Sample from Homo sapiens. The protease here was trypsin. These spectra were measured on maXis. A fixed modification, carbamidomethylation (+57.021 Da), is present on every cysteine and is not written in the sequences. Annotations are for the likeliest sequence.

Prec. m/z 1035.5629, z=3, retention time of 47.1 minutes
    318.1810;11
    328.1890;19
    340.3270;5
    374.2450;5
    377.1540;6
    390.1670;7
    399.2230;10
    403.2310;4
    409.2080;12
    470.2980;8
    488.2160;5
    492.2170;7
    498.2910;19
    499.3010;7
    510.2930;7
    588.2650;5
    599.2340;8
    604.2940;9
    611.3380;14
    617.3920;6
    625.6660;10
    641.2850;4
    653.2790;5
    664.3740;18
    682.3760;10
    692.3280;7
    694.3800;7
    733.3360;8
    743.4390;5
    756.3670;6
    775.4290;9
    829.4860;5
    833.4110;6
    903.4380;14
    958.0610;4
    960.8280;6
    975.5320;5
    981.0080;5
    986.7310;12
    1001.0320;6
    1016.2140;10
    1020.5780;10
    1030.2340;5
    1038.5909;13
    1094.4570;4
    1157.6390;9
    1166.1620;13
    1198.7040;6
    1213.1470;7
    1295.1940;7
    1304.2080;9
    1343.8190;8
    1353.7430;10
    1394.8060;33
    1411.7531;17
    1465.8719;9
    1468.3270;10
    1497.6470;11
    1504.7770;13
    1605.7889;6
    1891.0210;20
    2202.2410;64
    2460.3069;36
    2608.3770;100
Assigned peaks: 775.4290 is y7; 1343.8190 is y12; 958.0610 is y19++; 2202.2410 is y22 +GTE; 2460.3069 is y24 +EE; 1304.2080 is y25++ +F; 1353.7430 is y26++ +V; 399.2230 is b4; 498.2910 is b5 +V; 903.4380 is b8 +FEE; 1198.7040 is y11-NH3; 1157.6390 is y23-NH3++; 1295.1940 is y25-H2O++; 470.2980 is a5
Plausible peptides:
  AVLDVFEEGTEASAATAVKITLLSALVETR	90%
Modifications: none; Chemical formula: C137H230N34O47; Calculated mass: 3103.6653 Da; Precursor error: +0.5 ppm; Share of listed intensity explained: 28%; Bonds covered: 7 of 29; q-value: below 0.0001; Protein match: Alpha-1-antichymotrypsin (SERPINA3, P01011); Species: Homo sapiens